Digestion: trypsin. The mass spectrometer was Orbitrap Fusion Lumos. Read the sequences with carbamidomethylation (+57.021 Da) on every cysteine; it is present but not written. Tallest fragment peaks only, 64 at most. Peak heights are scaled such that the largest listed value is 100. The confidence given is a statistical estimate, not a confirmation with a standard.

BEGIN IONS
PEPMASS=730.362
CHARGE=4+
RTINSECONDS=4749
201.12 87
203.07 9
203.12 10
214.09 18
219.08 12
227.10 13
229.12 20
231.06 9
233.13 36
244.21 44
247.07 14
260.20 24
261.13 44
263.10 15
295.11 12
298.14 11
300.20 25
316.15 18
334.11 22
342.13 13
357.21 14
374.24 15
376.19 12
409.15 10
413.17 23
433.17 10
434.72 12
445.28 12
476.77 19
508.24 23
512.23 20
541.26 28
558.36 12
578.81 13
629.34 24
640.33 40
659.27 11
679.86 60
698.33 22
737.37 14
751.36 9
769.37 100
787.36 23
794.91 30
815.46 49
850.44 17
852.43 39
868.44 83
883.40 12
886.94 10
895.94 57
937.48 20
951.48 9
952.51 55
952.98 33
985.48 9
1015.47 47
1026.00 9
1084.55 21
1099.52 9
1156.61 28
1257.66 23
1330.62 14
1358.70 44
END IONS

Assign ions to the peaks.
260.20 is y(2); 374.24 is y(3); 445.28 is y(4); 558.36 is y(5); 815.46 is y(8); 476.77 is y(9)(2+); 1156.61 is y(11); 578.81 is y(11)(2+); 1257.66 is y(12); 629.34 is y(12)(2+); 1358.70 is y(13); 679.86 is y(13)(2+); 794.91 is y(15)(2+); 852.43 is y(16)(2+); 895.94 is y(17)(2+); 1026.00 is y(19)(2+); 229.12 is b(2); 357.21 is b(3); 698.33 is b(6); 769.37 is b(7); 868.44 is b(8); 434.72 is b(8)(2+); 1015.47 is b(9); 508.24 is b(9)(2+); 1330.62 is b(12); 886.94 is y(17)-18(2+); 751.36 is b(7)-18; 376.19 is b(7)-18(2+); 951.48 is b(9)-64; 201.12 is a(2); 203.07 is internal-SD; 219.08 is internal-DM-28; 227.10 is internal-PE; 233.13 is internal-M[Oxidation]L-28; 247.07 is internal-DM; 261.13 is internal-M[Oxidation]L; 298.14 is internal-LSD-18; 316.15 is internal-LSD; 334.11 is internal-SDM; 342.13 is internal-PED; 413.17 is internal-PEDA; 433.17 is internal-DAVM[Oxidation]; 512.23 is internal-PEDAV; 659.27 is internal-PEDAVM[Oxidation]

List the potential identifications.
{"DIKPEDAVM[Oxidation]LSDMVTTGFHGAELANIK": 0.99}